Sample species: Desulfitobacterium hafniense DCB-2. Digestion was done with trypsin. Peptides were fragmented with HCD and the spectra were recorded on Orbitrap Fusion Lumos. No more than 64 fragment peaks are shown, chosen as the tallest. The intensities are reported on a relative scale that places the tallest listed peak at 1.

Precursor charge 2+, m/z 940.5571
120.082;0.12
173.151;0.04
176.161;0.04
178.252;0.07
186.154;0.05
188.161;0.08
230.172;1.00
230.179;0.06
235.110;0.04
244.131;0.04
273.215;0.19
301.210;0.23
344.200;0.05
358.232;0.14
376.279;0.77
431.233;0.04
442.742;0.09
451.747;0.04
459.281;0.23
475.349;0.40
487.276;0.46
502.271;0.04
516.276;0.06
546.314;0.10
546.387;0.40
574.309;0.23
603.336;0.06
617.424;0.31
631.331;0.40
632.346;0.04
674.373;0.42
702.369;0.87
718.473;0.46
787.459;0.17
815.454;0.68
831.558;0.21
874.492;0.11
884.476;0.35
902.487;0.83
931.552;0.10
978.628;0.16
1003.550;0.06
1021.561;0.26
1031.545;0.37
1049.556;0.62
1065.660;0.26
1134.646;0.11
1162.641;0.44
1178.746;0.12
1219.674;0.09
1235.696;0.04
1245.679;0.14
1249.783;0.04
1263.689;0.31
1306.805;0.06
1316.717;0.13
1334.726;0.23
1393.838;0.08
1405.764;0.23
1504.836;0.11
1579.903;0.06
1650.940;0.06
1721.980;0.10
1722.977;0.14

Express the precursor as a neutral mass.
Taking the proton mass 1.00728 off the m/z and then multiplying by 2 gives 1879.100 Da.

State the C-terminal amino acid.
It is lysine (K).

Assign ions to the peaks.
y1 +K(tmt) at 376.279, y2 +V at 475.349, y3 +A at 546.387, y4 +A at 617.424, y5 +T at 718.473, y6 +I at 831.558, y7 +F at 978.628, y8 +S at 1065.660, y9 +L at 1178.746, y10 +A at 1249.783, y11 +G at 1306.805, y12 +S at 1393.838, y14 +GE at 1579.903, b1 +(tmt)-A at 301.210, b2 +G at 358.232, b3 +E at 487.276, b4 +S at 574.309, b5 +G at 631.331, b6 +A at 702.369, b7 +L at 815.454, b8 +S at 902.487, b9 +F at 1049.556, b10 +I at 1162.641, b11 +T at 1263.689, b12 +A at 1334.726, b13 +A at 1405.764, b14 +V at 1504.836, b8-18 at 884.476, b9-18 at 1031.545, b11-18 at 1245.679, b12-18 at 1316.717, a1 at 273.215, a3 at 459.281, a4 at 546.314, a5 at 603.336, a6 at 674.373, a7 at 787.459, a8 at 874.492, a9 at 1021.561, a10 at 1134.646, a11 at 1235.696, prec-18^2 at 931.552, SF internal at 235.110, TAA internal at 244.131, imm. F at 120.082, cleaved tag at 230.172

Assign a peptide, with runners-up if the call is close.
(tmt)-AGESGALSFITAAVK(tmt)
Confidence: 0.99
Could also be: n/a

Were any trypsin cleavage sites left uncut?
Missed sites: 0.